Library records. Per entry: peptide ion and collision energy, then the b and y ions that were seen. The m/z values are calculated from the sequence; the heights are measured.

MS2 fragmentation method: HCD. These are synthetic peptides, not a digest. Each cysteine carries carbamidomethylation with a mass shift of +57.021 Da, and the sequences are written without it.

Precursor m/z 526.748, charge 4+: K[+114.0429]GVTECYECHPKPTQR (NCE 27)
175.119	3	y1
250.645	3	b4^2+
251.143	4	y4^2+
300.167	7	b2
315.166	3	b5^2+
363.716	6	y6^2+
384.857	2	y9^3+
395.182	5	b6^2+
399.235	21	b3
432.246	6	y7^2+
439.212	10	y10^3+
492.555	17	y11^3+
500.283	17	b4
501.278	15	y4
512.261	29	y8^2+
535.570	3	y12^3+
569.252	9	y13^3+
576.783	58	y9^2+
629.325	25	b5
658.314	100	y10^2+
726.426	18	y6
738.330	66	y11^2+
789.356	12	b6
802.851	13	y12^2+
853.375	9	y13^2+

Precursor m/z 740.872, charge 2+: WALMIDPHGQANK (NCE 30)
147.113	5	y1
258.124	61	b2
261.156	7	y2
332.193	4	y3
371.208	38	b3
376.196	5	y7^2+
460.251	2	y4
490.251	4	y9^2+
502.248	11	b4
517.273	14	y5
555.772	8	y10^2+
612.314	19	y11^2+
615.332	3	b5
647.832	7	y12^2+
654.332	9	y6
730.359	4	b6
751.385	100	y7
866.411	27	y8
964.471	2	b8
979.496	29	y9
1110.536	29	y10
1149.551	2	b10
1220.588	2	b11
1223.620	18	y11
1294.657	6	y12

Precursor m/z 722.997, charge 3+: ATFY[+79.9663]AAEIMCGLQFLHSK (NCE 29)
147.113	26	y1
173.092	25	b2
234.145	33	y2
371.204	61	y3
484.288	29	y4
545.279	32	y9^2+
563.190	14	b4
610.799	31	y10^2+
631.356	54	y5
634.227	10	b5
667.341	9	y11^2+
705.264	9	b6
759.415	53	y6
802.900	53	y14^2+
834.307	44	b7
924.415	79	y15^2+
929.520	84	y8
947.391	37	b8
997.949	56	y16^2+
1089.551	100	y9
1220.591	78	y10

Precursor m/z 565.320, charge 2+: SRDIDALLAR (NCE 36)
175.119	68	y1
244.140	14	b2
246.156	10	y2
329.661	3	b6^2+
359.167	22	b3
359.240	10	y3
386.203	3	b7^2+
472.251	3	b4
472.324	9	y4
521.804	4	y9^2+
543.361	100	y5
587.278	78	b5
658.388	30	y6
884.484	32	b8
886.499	60	y8
955.521	19	b9

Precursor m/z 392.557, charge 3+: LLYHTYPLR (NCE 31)
175.119	24	y1
193.132	3	y3^2+
227.175	6	b2
288.203	4	y2
385.256	35	y3
393.716	62	y6^2+
475.248	14	y7^2+
531.790	8	y8^2+
548.319	39	y4
649.367	100	y5
786.426	25	y6
949.489	3	y7